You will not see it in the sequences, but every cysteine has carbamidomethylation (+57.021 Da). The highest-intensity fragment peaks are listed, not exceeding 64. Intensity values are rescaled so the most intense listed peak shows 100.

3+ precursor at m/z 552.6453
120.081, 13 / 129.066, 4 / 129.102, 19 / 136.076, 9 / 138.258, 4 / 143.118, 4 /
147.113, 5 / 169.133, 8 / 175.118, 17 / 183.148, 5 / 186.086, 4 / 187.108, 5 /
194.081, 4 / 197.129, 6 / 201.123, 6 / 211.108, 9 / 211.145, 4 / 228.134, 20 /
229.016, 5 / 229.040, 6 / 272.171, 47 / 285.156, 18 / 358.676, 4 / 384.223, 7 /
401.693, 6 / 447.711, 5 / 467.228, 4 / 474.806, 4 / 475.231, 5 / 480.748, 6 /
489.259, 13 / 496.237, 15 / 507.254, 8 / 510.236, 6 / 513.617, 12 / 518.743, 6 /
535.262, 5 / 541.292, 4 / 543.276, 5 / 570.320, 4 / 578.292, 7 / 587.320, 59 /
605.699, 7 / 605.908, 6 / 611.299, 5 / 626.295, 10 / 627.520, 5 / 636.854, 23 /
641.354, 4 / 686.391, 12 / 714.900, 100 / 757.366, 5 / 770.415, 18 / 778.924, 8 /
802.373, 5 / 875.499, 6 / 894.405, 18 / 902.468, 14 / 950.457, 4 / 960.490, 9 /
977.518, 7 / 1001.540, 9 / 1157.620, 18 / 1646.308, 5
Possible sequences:
- VQGVVPVPERPPEPR, 0.99
Intensity explained: 56% | Bonds covered: 8 of 14 | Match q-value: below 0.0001 | From protein: Rho GTPase-activating protein 32 (ARHGAP32, A7KAX9) | Location: 1338-1352 | Measured neutral mass: 1654.914 Da | Residues whose order the peaks leave open: P6-V7, P8-E13
Annotation:
VP-CO internal 169.133
y1 175.118
QG internal 186.086
VP internal 197.129
b2-NH3 211.108
b2 228.134
y2 272.171
b3 285.156
b4 384.223
y8-NH3^2+ 480.748
y8^2+ 489.259
y5-NH3 578.292
y10^2+ 587.320
y11^2+ 636.854
y12^2+ 686.391
y13^2+ 714.900
y14-NH3^2+ 770.415
y14^2+ 778.924
y8-NH3 960.490
y8 977.518

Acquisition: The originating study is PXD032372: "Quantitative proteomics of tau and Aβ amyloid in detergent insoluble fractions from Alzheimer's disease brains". The sample material stems from Homo sapiens. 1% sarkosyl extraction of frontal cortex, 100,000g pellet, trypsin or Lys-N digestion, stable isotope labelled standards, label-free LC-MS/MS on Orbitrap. Sample details: material: frontal cortex; clinical group: Alzheimer's disease. Protein digestion was performed with trypsin. Fragmentation by HCD; spectra measured on Orbitrap Eclipse.